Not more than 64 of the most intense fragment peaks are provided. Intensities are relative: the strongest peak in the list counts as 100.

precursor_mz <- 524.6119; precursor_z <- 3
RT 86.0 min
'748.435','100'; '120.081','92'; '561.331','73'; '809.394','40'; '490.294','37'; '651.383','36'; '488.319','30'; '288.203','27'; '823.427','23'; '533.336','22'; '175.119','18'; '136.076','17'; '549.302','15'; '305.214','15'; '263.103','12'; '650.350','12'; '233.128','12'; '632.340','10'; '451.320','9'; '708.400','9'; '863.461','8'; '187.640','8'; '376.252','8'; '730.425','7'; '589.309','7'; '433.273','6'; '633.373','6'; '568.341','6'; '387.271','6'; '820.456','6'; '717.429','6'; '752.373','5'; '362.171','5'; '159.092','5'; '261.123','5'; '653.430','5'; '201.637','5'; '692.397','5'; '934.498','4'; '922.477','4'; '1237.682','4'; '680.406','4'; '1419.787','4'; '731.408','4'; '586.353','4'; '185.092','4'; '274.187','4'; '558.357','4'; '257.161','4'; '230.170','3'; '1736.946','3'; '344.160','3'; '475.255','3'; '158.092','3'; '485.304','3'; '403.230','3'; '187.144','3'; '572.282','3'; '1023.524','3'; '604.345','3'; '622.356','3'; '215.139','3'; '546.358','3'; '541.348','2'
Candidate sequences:
* (+304.21)-PM(+15.99)TLGYWDIR: firm, 99%
PTMs: a TMTpro tag on the N-terminus and oxidation on M2; Theoretical neutral mass: 1570.8138 Da; Mass error: +0.0 ppm; Backbone bonds with an ion: 8 of 9; Precursor neutral mass: 1570.814 Da; Residues whose order the peaks leave open: P1-M2
Explained peaks: y(6) = 809.39, y(2) = 288.20, y(1) = 175.12, imm Y = 136.08, b(2) = 549.30, whole tag = 305.21, b(3) = 650.35, b(3)-18 = 632.34, y(4) = 589.31, b(5) = 820.46, y(5) = 752.37, imm W = 159.09, y(7) = 922.48, b(3)-64 = 586.35, y(1)-17 = 158.09, b(2)-64 = 485.30, y(3) = 403.23, y(4)-17 = 572.28, y(8) = 1023.52, a(3) = 622.36

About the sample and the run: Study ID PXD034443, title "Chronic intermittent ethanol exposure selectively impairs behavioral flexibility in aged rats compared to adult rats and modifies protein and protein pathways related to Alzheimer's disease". The sample material stems from Rattus norvegicus. Conditions of this sample: material: hippocampus; time: young adult (8 weeks old at start); tmt mix: ethanol gavage and water gavage rats; fraction: 8. Proteins were subjected to digestion with trypsin. Instrument used: Q Exactive HF.